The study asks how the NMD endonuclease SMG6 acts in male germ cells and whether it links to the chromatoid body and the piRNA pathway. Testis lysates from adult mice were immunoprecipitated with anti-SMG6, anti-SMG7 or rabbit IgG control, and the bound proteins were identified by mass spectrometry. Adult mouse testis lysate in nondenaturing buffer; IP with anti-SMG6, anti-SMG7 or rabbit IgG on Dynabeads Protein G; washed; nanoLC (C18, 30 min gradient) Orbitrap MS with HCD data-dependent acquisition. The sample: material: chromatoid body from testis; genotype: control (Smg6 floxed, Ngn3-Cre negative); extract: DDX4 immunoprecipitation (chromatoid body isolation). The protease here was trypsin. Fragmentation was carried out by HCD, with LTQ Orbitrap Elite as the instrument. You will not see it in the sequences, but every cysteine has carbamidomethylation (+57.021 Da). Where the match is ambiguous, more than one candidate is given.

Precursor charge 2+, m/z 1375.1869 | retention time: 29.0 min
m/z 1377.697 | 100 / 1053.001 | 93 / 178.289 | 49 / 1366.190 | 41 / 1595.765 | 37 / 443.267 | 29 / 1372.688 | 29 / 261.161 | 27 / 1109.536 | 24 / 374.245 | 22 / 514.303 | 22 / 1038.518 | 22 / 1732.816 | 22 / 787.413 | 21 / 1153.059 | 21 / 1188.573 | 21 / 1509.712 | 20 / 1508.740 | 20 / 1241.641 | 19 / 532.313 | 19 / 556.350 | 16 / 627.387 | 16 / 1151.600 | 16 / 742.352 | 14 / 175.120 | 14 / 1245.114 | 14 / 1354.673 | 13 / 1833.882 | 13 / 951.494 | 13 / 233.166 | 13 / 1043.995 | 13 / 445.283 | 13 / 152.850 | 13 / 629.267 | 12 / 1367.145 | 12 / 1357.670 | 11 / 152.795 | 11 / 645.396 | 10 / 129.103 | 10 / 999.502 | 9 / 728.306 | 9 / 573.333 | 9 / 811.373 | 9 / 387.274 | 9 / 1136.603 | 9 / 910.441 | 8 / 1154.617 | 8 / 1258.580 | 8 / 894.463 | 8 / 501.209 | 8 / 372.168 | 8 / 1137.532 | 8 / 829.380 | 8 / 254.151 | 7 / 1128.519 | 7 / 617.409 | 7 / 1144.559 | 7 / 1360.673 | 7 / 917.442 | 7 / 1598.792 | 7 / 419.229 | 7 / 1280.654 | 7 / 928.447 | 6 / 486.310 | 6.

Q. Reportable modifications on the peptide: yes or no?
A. Nope.

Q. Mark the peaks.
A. [(175.120, "y1"), (387.274, "y3"), (573.333, "y5"), (894.463, "y8"), (951.494, "y9"), (1038.518, "y10"), (1151.600, "y11"), (1280.654, "y12"), (1377.697, "y13"), (1508.740, "y14"), (1595.765, "y15"), (1732.816, "y16"), (1833.882, "y17"), (917.442, "y17²⁺"), (1053.001, "y20²⁺"), (1109.536, "y21²⁺"), (1153.059, "y22²⁺"), (1188.573, "y23²⁺"), (1245.114, "y24²⁺"), (261.161, "b2"), (374.245, "b3"), (445.283, "b4"), (532.313, "b5"), (645.396, "b6"), (1154.617, "b11"), (1241.641, "b12"), (1372.688, "b13"), (1598.792, "b15"), (1360.673, "y13-NH3"), (1043.995, "y20-H2O²⁺"), (1144.559, "y22-NH3²⁺"), (514.303, "b5-H2O"), (627.387, "b6-H2O"), (1136.603, "b11-H2O"), (1354.673, "b13-H2O"), (233.166, "a2"), (1366.190, "p-H2O²⁺"), (419.229, "FLAS internal")]

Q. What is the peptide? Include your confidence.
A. LFLASLPSSTHSMPELSGSSFGEVLR, probable

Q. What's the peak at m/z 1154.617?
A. Assignment for m/z 1154.617: b11, i.e. the first 11 residues (LFLASLPSSTH), charge 1+.

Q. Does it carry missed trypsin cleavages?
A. There are none.

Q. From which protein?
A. PAS domain-containing serine/threonine-protein kinase (Pask, Q8CEE6), residues 1006 to 1031.